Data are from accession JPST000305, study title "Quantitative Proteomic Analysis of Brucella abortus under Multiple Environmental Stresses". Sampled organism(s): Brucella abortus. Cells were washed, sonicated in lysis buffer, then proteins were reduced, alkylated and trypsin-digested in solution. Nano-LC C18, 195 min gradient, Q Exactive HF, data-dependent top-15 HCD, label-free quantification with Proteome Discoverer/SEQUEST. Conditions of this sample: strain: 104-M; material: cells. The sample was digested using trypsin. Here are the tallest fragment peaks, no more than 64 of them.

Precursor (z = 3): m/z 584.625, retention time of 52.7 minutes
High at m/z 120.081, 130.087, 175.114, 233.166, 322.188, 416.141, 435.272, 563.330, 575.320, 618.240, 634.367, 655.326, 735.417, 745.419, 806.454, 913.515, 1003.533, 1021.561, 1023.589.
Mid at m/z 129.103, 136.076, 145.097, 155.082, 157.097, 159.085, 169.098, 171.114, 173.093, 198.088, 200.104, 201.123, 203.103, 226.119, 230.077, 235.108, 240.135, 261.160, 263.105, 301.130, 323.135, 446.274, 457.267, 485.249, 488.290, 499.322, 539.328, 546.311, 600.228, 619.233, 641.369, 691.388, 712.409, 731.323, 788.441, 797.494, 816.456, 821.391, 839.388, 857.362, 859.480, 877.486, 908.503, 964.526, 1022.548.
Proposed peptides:
* TTNDADIGSAATAQIFR (prob. 99%)
Modifications: none | Formula: C73H118N22O28 | Cleavages seen: 11 of 16 | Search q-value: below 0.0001 | Protein: Parvulin-like PPIase (BruAb1_1145, Q57D00) | Residues: 533-549 | Observed mass: 1750.853 Da
Fragment matches: 120.08 (imm F) | 145.10 (int(AT-CO)) | 155.08 (int(AT-H2O)) | 171.11 (int(IG)) | 173.09 (int(AT)) | 200.10 (int(AQ)) | 203.10 (b2) | 230.08 (int(ND)) | 233.17 (int(IF-CO)) | 261.16 (int(IF)) | 322.19 (y2) | 416.14 (int(NDAD)) | 435.27 (y3) | 563.33 (y4) | 600.23 (b6-H2O) | 618.24 (b6) | 634.37 (y5) | 731.32 (b7) | 735.42 (y6) | 788.44 (y7-H2O) | 806.45 (y7) | 857.36 (b9-H2O) | 859.48 (y8-H2O) | 877.49 (y8) | 964.53 (y9) | 1003.53 (y10-H2O)